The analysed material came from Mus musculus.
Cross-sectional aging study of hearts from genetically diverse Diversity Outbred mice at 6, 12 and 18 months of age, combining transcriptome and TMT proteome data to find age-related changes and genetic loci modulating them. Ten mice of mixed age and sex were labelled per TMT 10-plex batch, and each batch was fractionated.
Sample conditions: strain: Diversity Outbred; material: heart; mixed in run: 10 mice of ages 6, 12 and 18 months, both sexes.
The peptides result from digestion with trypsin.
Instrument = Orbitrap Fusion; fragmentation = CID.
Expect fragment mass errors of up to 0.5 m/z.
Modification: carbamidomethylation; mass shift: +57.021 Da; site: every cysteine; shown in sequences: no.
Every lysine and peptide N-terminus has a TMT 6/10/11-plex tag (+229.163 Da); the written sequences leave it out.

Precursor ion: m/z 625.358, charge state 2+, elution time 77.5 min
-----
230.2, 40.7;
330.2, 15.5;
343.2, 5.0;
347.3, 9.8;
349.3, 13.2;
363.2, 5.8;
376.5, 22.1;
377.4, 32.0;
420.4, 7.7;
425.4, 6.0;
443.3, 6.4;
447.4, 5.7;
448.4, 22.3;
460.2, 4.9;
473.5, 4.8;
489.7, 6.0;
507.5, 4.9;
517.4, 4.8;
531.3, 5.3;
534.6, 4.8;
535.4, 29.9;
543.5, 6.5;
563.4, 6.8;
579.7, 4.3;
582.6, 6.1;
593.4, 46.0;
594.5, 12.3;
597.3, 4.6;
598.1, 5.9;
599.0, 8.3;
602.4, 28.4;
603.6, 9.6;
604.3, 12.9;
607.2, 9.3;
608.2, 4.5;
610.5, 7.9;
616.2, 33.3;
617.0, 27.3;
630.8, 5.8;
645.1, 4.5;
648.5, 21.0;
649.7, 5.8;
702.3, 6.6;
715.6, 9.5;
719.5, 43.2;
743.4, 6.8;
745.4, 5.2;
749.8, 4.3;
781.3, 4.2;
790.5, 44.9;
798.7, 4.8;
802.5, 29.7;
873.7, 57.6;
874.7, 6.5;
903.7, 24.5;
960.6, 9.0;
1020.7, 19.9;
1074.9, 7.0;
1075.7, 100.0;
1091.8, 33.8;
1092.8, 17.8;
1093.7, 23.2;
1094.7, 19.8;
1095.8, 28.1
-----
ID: FASIAAIGDR (confidence 0.99)
Intensity explained: 55%
Bond coverage: 9 of 9
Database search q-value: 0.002
Protein match: Myosin-6 (Myh6, Q02566)
Position in protein: 195-204
Precursor neutral mass: 1248.701 Da
Explained peaks: 347.3 -> y3+, 460.2 -> y4+, 602.4 -> y6+, 715.6 -> y7+, 802.5 -> y8+, 873.7 -> y9+, 377.4 -> b1+, 448.4 -> b2+, 535.4 -> b3+, 648.5 -> b4+, 719.5 -> b5+, 790.5 -> b6+, 903.7 -> b7+, 960.6 -> b8+, 1075.7 -> b9+, 330.2 -> y3-NH3+, 443.3 -> y4-NH3+, 517.4 -> b3-H2O+, 349.3 -> a1+, 420.4 -> a2+, 507.5 -> a3+, 616.2 -> p-H2O++, 603.6 -> y6+ isotope, 874.7 -> y9+ isotope